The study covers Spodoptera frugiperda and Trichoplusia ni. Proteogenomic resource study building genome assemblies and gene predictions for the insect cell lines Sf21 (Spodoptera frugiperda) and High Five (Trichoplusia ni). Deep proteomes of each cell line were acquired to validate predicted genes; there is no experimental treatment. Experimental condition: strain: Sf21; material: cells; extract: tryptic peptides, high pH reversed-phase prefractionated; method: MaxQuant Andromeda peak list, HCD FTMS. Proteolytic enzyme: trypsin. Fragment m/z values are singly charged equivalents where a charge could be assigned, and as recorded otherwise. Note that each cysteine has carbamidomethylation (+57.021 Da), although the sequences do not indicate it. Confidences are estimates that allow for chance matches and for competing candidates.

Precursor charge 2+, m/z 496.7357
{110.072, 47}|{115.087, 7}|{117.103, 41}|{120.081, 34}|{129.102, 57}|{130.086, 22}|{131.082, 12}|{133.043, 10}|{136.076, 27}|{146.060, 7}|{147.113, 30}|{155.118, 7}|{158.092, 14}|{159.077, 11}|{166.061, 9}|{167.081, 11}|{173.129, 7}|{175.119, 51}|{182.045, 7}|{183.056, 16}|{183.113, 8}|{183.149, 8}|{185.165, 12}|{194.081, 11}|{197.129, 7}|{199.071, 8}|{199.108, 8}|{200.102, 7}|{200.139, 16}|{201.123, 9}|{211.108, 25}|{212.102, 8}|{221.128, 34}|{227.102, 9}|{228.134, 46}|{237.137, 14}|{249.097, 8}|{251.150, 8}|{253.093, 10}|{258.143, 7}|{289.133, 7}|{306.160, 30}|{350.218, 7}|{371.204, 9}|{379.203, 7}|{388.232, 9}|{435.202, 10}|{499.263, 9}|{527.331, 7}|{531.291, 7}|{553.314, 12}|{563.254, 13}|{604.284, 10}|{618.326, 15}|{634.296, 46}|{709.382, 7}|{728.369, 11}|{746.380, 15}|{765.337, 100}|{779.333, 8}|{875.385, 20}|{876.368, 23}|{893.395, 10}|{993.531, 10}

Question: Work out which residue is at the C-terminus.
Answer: R, arginine.

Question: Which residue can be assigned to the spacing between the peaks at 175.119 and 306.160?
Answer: The residue mass of methionine (M) is 131.040, which matches the gap of 131.041.

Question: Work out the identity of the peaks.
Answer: 175.119: y1, 306.160: y2, 435.202: y3, 563.254: y4, 634.296: y5, 765.337: y6, 893.395: y7, 228.134: b2, 158.092: y1-NH3, 289.133: y2-NH3, 875.385: y7-H2O, 876.368: y7-NH3, 211.108: b2-NH3, 200.139: a2

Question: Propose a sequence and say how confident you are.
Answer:
- VQMAQEMR: secure

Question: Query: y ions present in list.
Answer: y1, y2, y3, y4, y5, y6 and y7.